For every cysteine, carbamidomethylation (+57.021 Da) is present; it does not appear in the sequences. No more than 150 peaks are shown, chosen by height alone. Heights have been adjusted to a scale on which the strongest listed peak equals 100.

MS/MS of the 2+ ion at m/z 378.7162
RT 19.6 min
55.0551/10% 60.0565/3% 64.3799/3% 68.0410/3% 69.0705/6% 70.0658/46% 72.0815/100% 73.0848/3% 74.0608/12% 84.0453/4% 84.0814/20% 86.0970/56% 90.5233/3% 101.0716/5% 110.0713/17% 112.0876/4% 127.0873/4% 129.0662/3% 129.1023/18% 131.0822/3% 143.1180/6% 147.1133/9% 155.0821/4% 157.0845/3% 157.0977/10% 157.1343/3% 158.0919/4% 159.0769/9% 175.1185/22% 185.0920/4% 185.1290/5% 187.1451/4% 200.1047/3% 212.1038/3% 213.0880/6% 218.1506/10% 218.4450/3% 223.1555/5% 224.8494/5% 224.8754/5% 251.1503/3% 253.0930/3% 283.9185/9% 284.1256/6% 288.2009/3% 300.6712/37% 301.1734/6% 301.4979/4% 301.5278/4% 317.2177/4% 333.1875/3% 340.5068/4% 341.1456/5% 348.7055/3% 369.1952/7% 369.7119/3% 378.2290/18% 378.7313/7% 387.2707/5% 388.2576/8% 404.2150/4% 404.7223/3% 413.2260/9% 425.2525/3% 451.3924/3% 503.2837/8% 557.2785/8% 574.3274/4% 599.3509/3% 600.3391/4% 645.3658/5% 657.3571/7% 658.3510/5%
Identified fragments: 70.0658 = imm(P), 72.0815 = imm(V), 73.0848 = imm(V) 13C, 84.0814 = imm(K-NH3), 127.0873 = int. GP-CO, 129.1023 = a2+, 147.1133 = y1+, 155.0821 = int. GP, 157.0977 = b2+, 185.0920 = int. PD-CO, 213.0880 = int. PD, 218.1506 = y2+, 284.1256 = int. PDA, 300.6712 = y6++, 301.1734 = y6++ 13C, 317.2177 = y3+, 341.1456 = int. GPDA, 369.7119 = precursor-H2O++, 388.2576 = y4+, 503.2837 = y5+, 600.3391 = y6+, 657.3571 = y7+
Proposed peptide: VGPDAVAK [very high, 99%]
Monoisotopic mass: 755.4178 Da; Share of listed intensity explained: 49%; Bonds covered: 7 of 7; Protein's organism: Streptomyces peucetius; Order not fixed by the main ion series: none

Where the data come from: The sample was prepared from Streptomyces peucetius subsp. caesius. Protease used: trypsin. MS/MS on Q Exactive HF, fragmentation by HCD.